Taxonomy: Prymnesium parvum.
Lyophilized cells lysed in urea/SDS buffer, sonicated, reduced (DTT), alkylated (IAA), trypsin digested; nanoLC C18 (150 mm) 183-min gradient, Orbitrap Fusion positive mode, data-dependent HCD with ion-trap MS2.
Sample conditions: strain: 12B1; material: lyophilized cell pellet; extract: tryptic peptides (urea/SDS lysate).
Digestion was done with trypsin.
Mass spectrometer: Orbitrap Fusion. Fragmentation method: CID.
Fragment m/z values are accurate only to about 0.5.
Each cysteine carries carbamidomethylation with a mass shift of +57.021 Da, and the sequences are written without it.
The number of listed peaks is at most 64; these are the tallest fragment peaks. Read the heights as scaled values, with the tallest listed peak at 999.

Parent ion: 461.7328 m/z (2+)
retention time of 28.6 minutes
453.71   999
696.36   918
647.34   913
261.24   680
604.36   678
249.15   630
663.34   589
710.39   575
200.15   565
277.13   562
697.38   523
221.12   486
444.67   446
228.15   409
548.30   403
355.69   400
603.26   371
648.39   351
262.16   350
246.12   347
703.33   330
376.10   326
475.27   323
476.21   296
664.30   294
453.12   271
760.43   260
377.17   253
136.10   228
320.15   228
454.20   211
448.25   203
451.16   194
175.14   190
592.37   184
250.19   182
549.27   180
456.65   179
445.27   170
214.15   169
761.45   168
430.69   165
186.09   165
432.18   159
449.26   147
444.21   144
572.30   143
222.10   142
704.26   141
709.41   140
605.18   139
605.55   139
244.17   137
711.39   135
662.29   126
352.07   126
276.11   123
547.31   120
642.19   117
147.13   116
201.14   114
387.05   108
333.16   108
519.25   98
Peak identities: [(147.13, "y1 +K"), (261.24, "y2 +N"), (376.10, "y3 +D"), (475.27, "y4 +V"), (603.26, "y5 +Q"), (221.12, "b2 +YG"), (320.15, "b3 +V"), (448.25, "b4 +Q"), (547.31, "b5 +V"), (662.29, "b6 +D"), (244.17, "y2-NH3")]
Match: YGVQVDNK - 0.99
Modifications: none; Calculated mass: 921.4556 Da; Precursor error: -4.9 ppm; Share of listed intensity explained: 16%; From protein: cellulose 1,4-beta-cellobiosidase (non-reducing end) (AB1Y20_001061, A0AB34K770); Residues the ladder does not order: Y1-G2